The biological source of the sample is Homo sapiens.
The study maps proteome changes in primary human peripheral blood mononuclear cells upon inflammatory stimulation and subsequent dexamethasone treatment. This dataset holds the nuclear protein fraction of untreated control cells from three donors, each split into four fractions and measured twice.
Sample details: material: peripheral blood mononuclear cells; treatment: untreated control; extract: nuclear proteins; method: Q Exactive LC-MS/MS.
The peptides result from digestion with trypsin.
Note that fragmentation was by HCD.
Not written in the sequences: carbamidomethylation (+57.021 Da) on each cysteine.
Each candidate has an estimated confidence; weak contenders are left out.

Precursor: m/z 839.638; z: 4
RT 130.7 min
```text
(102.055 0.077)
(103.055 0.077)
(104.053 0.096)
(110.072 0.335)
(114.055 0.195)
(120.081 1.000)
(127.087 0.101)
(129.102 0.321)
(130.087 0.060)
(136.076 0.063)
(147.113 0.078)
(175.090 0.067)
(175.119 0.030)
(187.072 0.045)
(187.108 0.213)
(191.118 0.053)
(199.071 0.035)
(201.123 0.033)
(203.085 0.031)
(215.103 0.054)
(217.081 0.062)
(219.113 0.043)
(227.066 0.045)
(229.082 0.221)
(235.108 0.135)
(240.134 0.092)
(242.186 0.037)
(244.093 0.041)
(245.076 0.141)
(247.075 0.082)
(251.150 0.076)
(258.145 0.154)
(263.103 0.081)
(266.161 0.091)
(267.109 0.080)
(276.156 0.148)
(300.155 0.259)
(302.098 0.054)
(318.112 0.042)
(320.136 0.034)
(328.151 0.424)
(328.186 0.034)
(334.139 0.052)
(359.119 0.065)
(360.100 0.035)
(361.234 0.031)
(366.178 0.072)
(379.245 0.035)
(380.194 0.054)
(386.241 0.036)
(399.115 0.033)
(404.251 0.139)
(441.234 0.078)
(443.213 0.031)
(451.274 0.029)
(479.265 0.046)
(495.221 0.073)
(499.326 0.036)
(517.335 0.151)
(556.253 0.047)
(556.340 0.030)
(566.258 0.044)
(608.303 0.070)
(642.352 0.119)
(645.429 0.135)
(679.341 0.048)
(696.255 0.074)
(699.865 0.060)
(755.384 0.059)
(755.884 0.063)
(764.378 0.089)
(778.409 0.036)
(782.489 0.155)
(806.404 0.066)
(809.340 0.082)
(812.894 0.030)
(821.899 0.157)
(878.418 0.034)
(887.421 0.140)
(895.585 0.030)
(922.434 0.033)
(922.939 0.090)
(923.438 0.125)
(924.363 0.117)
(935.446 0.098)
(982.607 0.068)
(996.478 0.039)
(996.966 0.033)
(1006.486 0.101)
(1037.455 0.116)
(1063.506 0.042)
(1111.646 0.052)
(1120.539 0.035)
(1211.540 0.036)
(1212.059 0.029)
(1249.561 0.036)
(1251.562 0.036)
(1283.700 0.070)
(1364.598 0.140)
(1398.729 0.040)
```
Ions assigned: 147.113 (y_1), 276.156 (y_2), 404.251 (y_3), 517.335 (y_4), 645.429 (y_5), 782.489 (y_6), 982.607 (y_8), 1111.646 (y_9), 1283.700 (y_11), 642.352 (y_11(2+)), 1398.729 (y_12), 699.865 (y_12(2+)), 821.899 (y_14(2+)), 887.421 (y_15(2+)), 922.939 (y_16(2+)), 996.478 (y_17(2+)), 114.055 (b_1), 229.082 (b_2), 328.151 (b_3), 441.234 (b_4), 806.404 (b_7), 935.446 (b_8), 1006.486 (b_9), 1063.506 (b_10), 1249.561 (b_12), 1364.598 (b_13), 129.102 (y_1-H2O), 130.087 (y_1-NH3), 258.145 (y_2-H2O), 386.241 (y_3-H2O), 499.326 (y_4-H2O), 755.384 (y_13-H2O(2+)), 812.894 (y_14-H2O(2+)), 878.418 (y_15-H2O(2+)), 300.155 (a_3), 778.409 (a_7), 175.090 (int. AM-CO), 187.072 (int. GE), 187.108 (int. DV-CO), 191.118 (int. FA-CO), 199.071 (int. ES-H2O), 201.123 (int. SI), 203.085 (int. AM), 215.103 (int. DV), 217.081 (int. ES), 219.113 (int. FA), 227.066 (int. ED-H2O), 235.108 (int. DF-CO), 242.186 (int. KL), 244.093 (int. GGE), 245.076 (int. ED), 247.075 (int. MD), 251.150 (int. LH), 263.103 (int. DF), 266.161 (int. HK), 267.109 (int. HE), 302.098 (int. GED), 318.112 (int. AMD), 328.186 (int. DVL), 334.139 (int. DFA), 359.119 (int. GGED), 366.178 (int. DLH), 379.245 (int. IHK), 380.194 (int. LHE), 443.213 (int. DVLD), 479.265 (int. LDLH), 495.221 (int. DLHE), 102.055 (Imm-E), 104.053 (Imm-M), 110.072 (Imm-H), 120.081 (Imm-F), 755.884 (y_13-H2O(2+) iso1), 923.438 (y_16(2+) iso1)
Peptide: (+42.01)-ADVLDLHEAGGEDFAMDEDGDESIHKLKEK (99%)
Mods: acetylation on the N-terminus
Bond coverage: 23 of 29
Protein: RNA-binding protein 8A (RBM8A, Q9Y5S9)